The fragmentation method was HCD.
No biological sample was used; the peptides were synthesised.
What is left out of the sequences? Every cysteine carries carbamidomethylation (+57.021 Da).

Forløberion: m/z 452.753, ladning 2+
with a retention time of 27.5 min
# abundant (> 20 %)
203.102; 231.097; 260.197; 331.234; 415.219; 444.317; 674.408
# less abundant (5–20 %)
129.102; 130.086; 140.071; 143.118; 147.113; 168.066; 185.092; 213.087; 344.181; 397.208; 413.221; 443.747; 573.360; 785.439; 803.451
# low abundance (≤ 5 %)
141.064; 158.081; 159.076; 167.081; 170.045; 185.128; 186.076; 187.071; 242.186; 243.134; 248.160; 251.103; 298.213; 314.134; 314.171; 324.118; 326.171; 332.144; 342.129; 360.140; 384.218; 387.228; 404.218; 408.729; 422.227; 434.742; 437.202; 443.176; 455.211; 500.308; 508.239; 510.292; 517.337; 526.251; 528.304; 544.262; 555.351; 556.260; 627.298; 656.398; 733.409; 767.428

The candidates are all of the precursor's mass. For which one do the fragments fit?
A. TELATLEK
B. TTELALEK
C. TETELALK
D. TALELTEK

Best fit: C
For the b and y ions, the match counts are 6 for A, 5 for B, 9 for C and 4 for D.

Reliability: near certain
Peak assignments: {"y1": 147.11, "y2": 260.20, "y3": 331.23, "y4": 444.32, "y5": 573.36, "y6": 674.41, "y7": 803.45, "b2": 231.10, "b3": 332.14, "y1-18": 129.10, "y1-17": 130.09, "y2-18": 242.19, "y5-18": 555.35, "y6-18": 656.40, "y7-18": 785.44, "b2-18": 213.09, "b3-18": 314.13, "b4-18": 443.18, "b5-18": 556.26, "b6-18": 627.30, "a2": 203.10, "p-18^2+": 443.75, "internal LA": 185.13, "internal EL": 243.13, "internal LAL": 298.21, "internal ELA": 314.17, "internal TEL-18": 326.17, "internal ETE-18": 342.13, "internal TEL": 344.18, "internal ETE": 360.14, "internal TELA": 415.22}